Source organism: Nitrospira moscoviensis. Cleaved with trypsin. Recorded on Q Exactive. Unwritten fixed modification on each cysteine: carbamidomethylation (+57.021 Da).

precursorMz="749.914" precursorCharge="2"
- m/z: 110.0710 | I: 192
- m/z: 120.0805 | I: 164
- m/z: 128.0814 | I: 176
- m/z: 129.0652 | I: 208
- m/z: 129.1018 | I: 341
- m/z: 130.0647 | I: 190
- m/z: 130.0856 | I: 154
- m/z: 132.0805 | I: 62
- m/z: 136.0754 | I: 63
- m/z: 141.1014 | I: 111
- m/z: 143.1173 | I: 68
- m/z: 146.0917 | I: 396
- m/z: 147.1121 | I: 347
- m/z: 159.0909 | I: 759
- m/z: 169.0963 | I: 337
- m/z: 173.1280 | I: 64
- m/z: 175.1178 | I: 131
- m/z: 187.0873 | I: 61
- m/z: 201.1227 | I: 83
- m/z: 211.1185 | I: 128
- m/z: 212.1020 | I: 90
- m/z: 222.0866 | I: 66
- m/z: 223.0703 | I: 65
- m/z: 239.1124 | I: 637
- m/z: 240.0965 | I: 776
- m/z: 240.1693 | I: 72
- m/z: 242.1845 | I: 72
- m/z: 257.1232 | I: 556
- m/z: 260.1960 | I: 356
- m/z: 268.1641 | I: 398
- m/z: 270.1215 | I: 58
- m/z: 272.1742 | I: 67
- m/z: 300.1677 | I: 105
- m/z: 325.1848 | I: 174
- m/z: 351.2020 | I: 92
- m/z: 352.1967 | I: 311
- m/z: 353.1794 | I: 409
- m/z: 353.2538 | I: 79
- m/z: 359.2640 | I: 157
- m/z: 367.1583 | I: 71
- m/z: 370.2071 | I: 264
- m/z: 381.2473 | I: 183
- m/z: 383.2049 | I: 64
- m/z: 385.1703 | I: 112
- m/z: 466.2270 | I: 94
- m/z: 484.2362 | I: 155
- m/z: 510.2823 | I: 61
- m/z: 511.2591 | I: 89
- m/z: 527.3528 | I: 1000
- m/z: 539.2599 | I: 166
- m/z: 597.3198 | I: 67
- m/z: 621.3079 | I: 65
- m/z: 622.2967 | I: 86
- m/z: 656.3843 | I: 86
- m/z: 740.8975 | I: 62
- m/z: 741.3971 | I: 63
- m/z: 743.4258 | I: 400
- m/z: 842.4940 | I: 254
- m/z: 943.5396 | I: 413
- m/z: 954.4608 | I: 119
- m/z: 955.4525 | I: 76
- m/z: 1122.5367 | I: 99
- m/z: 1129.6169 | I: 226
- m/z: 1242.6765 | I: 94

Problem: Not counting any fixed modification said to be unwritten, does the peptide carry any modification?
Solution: Nope.

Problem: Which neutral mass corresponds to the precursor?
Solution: 1497.813 Da; that is (m/z − 1.00728) times 2.

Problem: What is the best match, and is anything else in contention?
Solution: QQLWTVSEPAVLK
ID confidence: almost certain, 99%

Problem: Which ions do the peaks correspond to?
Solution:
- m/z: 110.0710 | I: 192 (?)
- m/z: 120.0805 | I: 164 (?)
- m/z: 128.0814 | I: 176 (?)
- m/z: 129.0652 | I: 208 (?)
- m/z: 129.1018 | I: 341 (y1-H2O+)
- m/z: 130.0647 | I: 190 (?)
- m/z: 130.0856 | I: 154 (y1-NH3+)
- m/z: 132.0805 | I: 62 (?)
- m/z: 136.0754 | I: 63 (?)
- m/z: 141.1014 | I: 111 (PA-CO internal)
- m/z: 143.1173 | I: 68 (?)
- m/z: 146.0917 | I: 396 (?)
- m/z: 147.1121 | I: 347 (y1+)
- m/z: 159.0909 | I: 759 (W immonium)
- m/z: 169.0963 | I: 337 (PA internal)
- m/z: 173.1280 | I: 64 (TV-CO internal)
- m/z: 175.1178 | I: 131 (?)
- m/z: 187.0873 | I: 61 (?)
- m/z: 201.1227 | I: 83 (TV internal)
- m/z: 211.1185 | I: 128 (?)
- m/z: 212.1020 | I: 90 (?)
- m/z: 222.0866 | I: 66 (?)
- m/z: 223.0703 | I: 65 (?)
- m/z: 239.1124 | I: 637 (b2-H2O+)
- m/z: 240.0965 | I: 776 (b2-NH3+)
- m/z: 240.1693 | I: 72 (?)
- m/z: 242.1845 | I: 72 (y2-H2O+)
- m/z: 257.1232 | I: 556 (b2+)
- m/z: 260.1960 | I: 356 (y2+)
- m/z: 268.1641 | I: 398 (PAV internal)
- m/z: 270.1215 | I: 58 (?)
- m/z: 272.1742 | I: 67 (LW-CO internal)
- m/z: 300.1677 | I: 105 (LW internal)
- m/z: 325.1848 | I: 174 (?)
- m/z: 351.2020 | I: 92 (?)
- m/z: 352.1967 | I: 311 (b3-H2O+)
- m/z: 353.1794 | I: 409 (b3-NH3+)
- m/z: 353.2538 | I: 79 (?)
- m/z: 359.2640 | I: 157 (y3+)
- m/z: 367.1583 | I: 71 (?)
- m/z: 370.2071 | I: 264 (b3+)
- m/z: 381.2473 | I: 183 (PAVL internal)
- m/z: 383.2049 | I: 64 (?)
- m/z: 385.1703 | I: 112 (SEPA internal)
- m/z: 466.2270 | I: 94 (?)
- m/z: 484.2362 | I: 155 (?)
- m/z: 510.2823 | I: 61 (?)
- m/z: 511.2591 | I: 89 (?)
- m/z: 527.3528 | I: 1000 (y5+)
- m/z: 539.2599 | I: 166 (b4-NH3+)
- m/z: 597.3198 | I: 67 (?)
- m/z: 621.3079 | I: 65 (?)
- m/z: 622.2967 | I: 86 (?)
- m/z: 656.3843 | I: 86 (?)
- m/z: 740.8975 | I: 62 (?)
- m/z: 741.3971 | I: 63 (precursor-NH3++)
- m/z: 743.4258 | I: 400 (y7+)
- m/z: 842.4940 | I: 254 (y8+)
- m/z: 943.5396 | I: 413 (y9+)
- m/z: 954.4608 | I: 119 (b8-H2O+)
- m/z: 955.4525 | I: 76 (b8-NH3+)
- m/z: 1122.5367 | I: 99 (?)
- m/z: 1129.6169 | I: 226 (y10+)
- m/z: 1242.6765 | I: 94 (?)

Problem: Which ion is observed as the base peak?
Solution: The peak at m/z 527.3528 comes from y5+, that is, the last 5 residues (PAVLK), charge 1+.

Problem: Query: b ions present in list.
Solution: b2 and b3.

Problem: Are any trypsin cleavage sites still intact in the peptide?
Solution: Missed cleavages: none.